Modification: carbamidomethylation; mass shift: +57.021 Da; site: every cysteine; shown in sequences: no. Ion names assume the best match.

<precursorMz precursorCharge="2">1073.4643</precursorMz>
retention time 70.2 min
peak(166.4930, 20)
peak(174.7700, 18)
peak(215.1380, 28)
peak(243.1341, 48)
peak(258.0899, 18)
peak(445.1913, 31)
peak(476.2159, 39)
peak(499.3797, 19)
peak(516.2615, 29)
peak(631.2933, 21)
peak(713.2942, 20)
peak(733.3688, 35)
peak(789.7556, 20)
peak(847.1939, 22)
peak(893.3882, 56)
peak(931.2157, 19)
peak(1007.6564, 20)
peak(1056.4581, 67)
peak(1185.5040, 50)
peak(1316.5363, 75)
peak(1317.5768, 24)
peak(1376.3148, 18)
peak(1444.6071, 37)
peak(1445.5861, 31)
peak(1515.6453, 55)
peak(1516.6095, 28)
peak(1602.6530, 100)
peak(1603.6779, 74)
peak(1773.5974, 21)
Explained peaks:
- 476.2159: y4
- 733.3688: y6 +RT
- 893.3882: y7 +C
- 1056.4581: y8 +Y
- 1185.5040: y9 +E
- 1316.5363: y10 +M
- 1444.6071: y11 +Q
- 1515.6453: y12 +A
- 1602.6530: y13 +S
- 243.1341: b2 +LE
- 445.1913: b4 +SD
- 631.2933: b6 +VS
- 215.1380: a2
- 258.0899: internal PC
Call: LESDVSAQMEYCRTPCTV (0.99)
Modified residues: only the fixed ones; Formula: C87H140N24O33S3; Calculated monoisotopic mass: 2144.9177 Da; Mass error: -1.7 ppm; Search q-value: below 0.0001; Source protein: Fibrinogen beta chain (FGB, P02675); Protein positions: 212-229; Species: Homo sapiens; Measured neutral mass: 2144.914 Da; Termini: one end was not made by the enzyme; Order not fixed by the main ion series: L1-E2, S3-D4, R13-T14, P15-V18

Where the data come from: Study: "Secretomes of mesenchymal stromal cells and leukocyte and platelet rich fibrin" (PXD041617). In terms of species, the sample is from Homo sapiens. Sample conditions: material: L-PRF conditioned medium; extract: conditioned medium, 3 kDa ultrafiltration. The peptides come from proteins digested with trypsin. How were the spectra acquired? On LTQ Orbitrap Elite, using HCD.